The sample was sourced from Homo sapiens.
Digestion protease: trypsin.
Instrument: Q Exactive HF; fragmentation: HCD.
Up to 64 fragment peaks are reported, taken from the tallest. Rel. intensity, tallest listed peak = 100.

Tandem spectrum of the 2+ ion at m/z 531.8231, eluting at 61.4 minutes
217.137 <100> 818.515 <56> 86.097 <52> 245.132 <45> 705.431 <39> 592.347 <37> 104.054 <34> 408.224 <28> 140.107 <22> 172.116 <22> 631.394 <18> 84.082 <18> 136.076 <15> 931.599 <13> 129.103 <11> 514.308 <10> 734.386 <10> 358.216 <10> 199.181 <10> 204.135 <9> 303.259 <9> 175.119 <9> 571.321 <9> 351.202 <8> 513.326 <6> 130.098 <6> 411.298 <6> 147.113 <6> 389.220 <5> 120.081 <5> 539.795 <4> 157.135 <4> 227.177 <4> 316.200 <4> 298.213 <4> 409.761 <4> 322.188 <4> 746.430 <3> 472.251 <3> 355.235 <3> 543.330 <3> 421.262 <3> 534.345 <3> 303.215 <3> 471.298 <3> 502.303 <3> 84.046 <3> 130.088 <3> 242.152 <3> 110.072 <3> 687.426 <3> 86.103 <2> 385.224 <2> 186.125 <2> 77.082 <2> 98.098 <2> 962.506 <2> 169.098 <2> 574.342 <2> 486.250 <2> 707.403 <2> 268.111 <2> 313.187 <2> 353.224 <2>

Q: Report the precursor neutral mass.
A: 1061.632 Da, which is the difference m/z − 1.00728 multiplied by 2.

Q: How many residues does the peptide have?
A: Number of residues: 9.

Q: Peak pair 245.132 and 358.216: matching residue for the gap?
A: Subtraction gives 113.084, which matches the residue mass of leucine or isoleucine (L/I) (113.084).

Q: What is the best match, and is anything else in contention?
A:
- MLLLK[+56.0262]GFGK (0.90)

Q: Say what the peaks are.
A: 147.113 y1, 204.135 y2, 351.202 y3, 408.224 y4, 592.347 y5, 705.431 y6, 818.515 y7, 409.761 y7^2+, 931.599 y8, 245.132 b2, 358.216 b3, 471.298 b4, 129.103 y1-H2O, 130.088 y1-NH3, 186.125 y2-H2O, 217.137 a2, 199.181 int LL-CO, 227.177 int LL, 242.152 int K[+56.0262]G, 298.213 int LK[+56.0262], 355.235 int LK[+56.0262]G, 389.220 int K[+56.0262]GF, 411.298 int LLK[+56.0262], 502.303 int LK[+56.0262]GF, 84.082 immonium K-NH3, 86.097 immonium L/I, 104.054 immonium M, 120.081 immonium F

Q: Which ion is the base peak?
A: At m/z 217.137 the ion is a2, which denotes the first 2 residues (ML), charge 1+, minus CO.

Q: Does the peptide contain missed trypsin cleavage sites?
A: Zero missed sites.